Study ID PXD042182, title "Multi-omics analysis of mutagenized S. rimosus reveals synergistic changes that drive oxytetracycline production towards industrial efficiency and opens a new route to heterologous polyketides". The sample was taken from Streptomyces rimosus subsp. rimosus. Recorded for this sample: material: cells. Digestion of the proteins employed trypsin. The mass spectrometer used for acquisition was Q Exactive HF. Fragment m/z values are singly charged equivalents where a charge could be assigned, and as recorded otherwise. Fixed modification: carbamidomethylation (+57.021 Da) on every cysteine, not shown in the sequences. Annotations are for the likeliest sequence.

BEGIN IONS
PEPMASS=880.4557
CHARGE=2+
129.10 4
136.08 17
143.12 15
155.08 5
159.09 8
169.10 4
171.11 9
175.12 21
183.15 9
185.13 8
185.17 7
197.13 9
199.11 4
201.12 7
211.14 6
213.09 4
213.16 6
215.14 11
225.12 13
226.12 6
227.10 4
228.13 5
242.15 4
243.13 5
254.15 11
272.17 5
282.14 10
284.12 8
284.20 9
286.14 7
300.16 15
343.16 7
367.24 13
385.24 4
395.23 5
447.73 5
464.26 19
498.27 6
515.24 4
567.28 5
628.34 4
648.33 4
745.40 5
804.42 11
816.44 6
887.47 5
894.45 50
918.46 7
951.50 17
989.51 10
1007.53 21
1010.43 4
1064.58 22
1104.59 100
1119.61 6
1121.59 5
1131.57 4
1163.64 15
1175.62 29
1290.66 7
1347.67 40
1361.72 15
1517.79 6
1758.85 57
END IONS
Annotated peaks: 175.12 [y(1)+ +R], 464.26 [y(4)+ +AFA], 894.45 [y(8)+], 447.73 [y(8)++], 1007.53 [y(9)+ +L], 1104.59 [y(10)+ +P], 1175.62 [y(11)+ +A], 1290.66 [y(12)+ +D], 1347.67 [y(13)+ +G], 1517.79 [y(15)+ +GI], 243.13 [b(2)+ +EL], 300.16 [b(3)+ +G], 225.12 [b(2)-H2O+], 395.23 [b(4)-H2O+], 567.28 [b(6)-H2O+], 215.14 [a(2)+], 143.12 [internal-LG-CO], 169.10 [internal-AP], 171.11 [internal-LG], 183.15 [internal-PL-CO], 211.14 [internal-PL], 228.13 [internal-GIG], 284.12 [internal-DAP], 284.20 [internal-LGI], 286.14 [internal-IGD], 343.16 [internal-GIGD]
Putative IDs:
- ELGIGDAPLPAFDAFAR: 99%
Chemical formula: C81H122N20O24
Monoisotopic mass: 1758.8941 Da
Bonds covered: 10 of 16
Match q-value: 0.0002
Source protein: GAF domain protein (SRIMR7_05640, A0ABY3YV30)
Taxon: Streptomyces rimosus